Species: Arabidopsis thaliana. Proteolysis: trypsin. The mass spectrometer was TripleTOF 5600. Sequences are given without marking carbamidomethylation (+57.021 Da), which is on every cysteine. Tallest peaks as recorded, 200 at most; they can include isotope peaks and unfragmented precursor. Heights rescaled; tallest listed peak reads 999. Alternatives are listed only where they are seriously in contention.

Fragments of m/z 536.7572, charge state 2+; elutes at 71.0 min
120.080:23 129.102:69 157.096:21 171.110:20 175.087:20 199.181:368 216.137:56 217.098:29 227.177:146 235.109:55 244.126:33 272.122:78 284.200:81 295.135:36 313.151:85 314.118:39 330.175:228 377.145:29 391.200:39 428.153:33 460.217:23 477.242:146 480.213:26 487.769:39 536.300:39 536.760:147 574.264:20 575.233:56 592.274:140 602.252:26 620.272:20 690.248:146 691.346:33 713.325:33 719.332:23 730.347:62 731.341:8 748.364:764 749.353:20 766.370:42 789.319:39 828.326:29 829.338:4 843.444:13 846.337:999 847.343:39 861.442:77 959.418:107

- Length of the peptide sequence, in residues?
  Length: 9 residues.

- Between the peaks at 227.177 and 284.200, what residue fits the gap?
  Difference 57.023, in line with glycine (G) (residue mass 57.021).

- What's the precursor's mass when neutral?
  Neutral mass: 1071.500 Da; formula: (m/z − 1.00728) × 2.

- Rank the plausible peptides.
  IIGVDFNS[Phospho]K
Confidence in the match: 0.99
Other possibilities: none found

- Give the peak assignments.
  y7 = 846.337 | y7-H3PO4 = 748.364 | a2 = 199.181 | y3-H3PO4 = 330.175 | precursor 2+ = 536.760 | b2 = 227.177 | y4-H3PO4 = 477.242 | y5 = 690.248 | y5-H3PO4 = 592.274 | y8 = 959.418 | b3 = 284.200 | GVD internal = 272.122 | y8-H3PO4 = 861.442 | y1-H2O = 129.102 | y2-H3PO4 = 216.137 | y4 = 575.233 | precursor-H3PO4 2+ = 487.769 | y6 = 789.319 | y7 M+1 = 847.343 | y3 = 428.153 | y6-H3PO4 = 691.346 | DFN internal = 377.145 | y7-H2O = 828.326 | y8 2+ = 480.213 | imm. F = 120.080 | GV internal = 157.096

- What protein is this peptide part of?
  Alcohol dehydrogenase class-P (ADH1, P06525), residues 222 to 230 (shared; other genes: 3).

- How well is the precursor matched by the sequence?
  Calculated m/z 536.7574 implies an error of -0.3 ppm.

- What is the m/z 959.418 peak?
  m/z 959.418 represents y8, namely the last 8 residues (IGVDFNSK), charge 1+.